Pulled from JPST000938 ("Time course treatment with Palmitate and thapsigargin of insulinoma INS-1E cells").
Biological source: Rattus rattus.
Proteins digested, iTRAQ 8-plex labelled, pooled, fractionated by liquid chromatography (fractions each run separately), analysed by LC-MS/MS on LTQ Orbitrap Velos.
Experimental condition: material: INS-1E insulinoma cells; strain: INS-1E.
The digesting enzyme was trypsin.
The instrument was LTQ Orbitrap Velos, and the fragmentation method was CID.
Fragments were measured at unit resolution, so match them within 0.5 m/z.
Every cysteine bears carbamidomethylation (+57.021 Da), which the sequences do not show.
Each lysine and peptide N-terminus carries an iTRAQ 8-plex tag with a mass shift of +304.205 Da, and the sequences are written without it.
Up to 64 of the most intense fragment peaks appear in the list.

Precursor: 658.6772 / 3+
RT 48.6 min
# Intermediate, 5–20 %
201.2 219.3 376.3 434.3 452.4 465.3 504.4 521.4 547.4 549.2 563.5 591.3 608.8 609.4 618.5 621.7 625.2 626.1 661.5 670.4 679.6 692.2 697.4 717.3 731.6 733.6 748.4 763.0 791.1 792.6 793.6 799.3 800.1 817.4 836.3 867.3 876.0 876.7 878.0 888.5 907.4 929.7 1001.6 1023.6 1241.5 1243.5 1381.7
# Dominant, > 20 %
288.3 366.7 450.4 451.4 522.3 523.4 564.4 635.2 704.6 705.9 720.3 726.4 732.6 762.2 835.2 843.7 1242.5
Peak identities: y4++ = 366.7; b1 = 376.3; y1-NH3 = 434.3; y1 = 451.4; y1 13C = 452.4; b2 = 523.4; y2-NH3 = 547.4; y2 = 564.4; y3-NH3 = 618.5; b7++ = 621.7; b8-H2O++ = 661.5; b8++ = 670.4; b9++ = 705.9; y9++ = 726.4; y4 = 732.6; y4 13C = 733.6; b10++ = 762.2; y10-H2O++ = 791.1; y10++ = 800.1; b7 = 1242.5; b7 13C = 1243.5
Leading candidate: AFPCW[+31.9898]DEPAIK
Match probability: 85%
Other candidates: none found
Mods: dioxidation on W5
Calculated mass: 1973.0178 Da
Precursor mass error: -4.1 ppm
Matched intensity: 53%
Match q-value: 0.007
Protein: Aminopeptidase (Npepps, F1M9V7)
Order not shown by the fragments: P3-E7